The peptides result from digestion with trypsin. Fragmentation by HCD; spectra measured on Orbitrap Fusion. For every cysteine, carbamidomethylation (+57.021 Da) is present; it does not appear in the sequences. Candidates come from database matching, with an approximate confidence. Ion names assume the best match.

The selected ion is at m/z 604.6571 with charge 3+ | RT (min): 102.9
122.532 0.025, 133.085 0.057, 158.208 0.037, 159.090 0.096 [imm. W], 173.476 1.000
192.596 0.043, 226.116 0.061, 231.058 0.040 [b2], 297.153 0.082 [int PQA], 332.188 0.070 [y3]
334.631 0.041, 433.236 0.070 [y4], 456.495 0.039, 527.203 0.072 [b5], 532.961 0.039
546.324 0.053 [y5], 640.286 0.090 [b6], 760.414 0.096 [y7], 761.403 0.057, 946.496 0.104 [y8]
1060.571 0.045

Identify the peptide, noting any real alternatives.
- DDPQAIIIWDVLTGQK [secure, 99%]

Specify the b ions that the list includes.
b2, b5 and b6.

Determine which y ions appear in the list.
y3, y4, y5, y7 and y8.

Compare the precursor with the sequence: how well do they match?
The theoretical m/z is 604.6561, which gives an error of +1.6 ppm.